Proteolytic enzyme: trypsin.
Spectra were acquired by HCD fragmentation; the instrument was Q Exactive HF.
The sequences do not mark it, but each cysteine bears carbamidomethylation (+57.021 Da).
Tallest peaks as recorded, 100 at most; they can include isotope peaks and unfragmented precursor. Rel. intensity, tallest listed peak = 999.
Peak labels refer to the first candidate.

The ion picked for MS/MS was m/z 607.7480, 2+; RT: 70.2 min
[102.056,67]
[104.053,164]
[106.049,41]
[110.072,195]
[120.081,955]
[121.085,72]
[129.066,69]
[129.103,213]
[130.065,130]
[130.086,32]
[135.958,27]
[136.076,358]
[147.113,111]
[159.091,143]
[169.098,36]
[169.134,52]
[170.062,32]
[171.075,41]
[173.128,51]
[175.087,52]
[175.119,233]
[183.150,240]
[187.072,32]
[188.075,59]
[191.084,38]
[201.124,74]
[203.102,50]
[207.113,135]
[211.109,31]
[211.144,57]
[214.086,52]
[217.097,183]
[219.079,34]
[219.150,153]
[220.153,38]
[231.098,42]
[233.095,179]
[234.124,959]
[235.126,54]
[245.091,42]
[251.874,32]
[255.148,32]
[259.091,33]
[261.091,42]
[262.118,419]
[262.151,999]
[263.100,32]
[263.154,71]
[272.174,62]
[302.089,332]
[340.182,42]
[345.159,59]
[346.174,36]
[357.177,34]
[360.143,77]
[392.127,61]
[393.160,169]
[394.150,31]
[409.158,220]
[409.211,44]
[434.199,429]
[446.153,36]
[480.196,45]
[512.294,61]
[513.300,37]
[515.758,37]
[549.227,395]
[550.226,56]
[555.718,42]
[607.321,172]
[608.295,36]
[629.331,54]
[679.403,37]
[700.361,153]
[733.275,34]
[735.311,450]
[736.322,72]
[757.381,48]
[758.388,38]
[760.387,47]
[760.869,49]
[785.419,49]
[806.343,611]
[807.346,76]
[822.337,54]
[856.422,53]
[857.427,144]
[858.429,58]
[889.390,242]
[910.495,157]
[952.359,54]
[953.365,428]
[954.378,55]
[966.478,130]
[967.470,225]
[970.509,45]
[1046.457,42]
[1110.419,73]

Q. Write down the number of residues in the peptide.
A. Residues: 10.

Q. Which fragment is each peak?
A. 104.053: immonium M | 120.081: immonium F | 121.085: immonium F isotope | 159.091: immonium W | 175.119: y1 | 191.084: internal M[Oxidation]A-CO | 219.079: internal M[Oxidation]A | 234.124: a2 | 235.126: a2 isotope | 245.091: b2-NH3 | 262.118: b2 | 262.151: y2 | 263.154: y2 isotope | 345.159: b3-CH4SO | 392.127: b3-NH3 | 409.158: b3 | 434.199: y4 | 480.196: b4 | 549.227: y5 | 550.226: y5 isotope | 735.311: y6 | 806.343: y7 | 807.346: y7 isotope

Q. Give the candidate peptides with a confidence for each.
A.
1. NFM[Oxidation]AWDGDSR | 99%

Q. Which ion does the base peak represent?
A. It is y2 at m/z 262.151: the last 2 residues (SR), charge 1+.

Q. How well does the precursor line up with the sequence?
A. The error is -0.6 ppm relative to the theoretical m/z of 607.7484.

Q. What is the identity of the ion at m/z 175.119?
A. m/z 175.119 corresponds to y1, i.e. the last residue (R), charge 1+.

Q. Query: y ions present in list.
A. y1, y2, y4, y5, y6 and y7.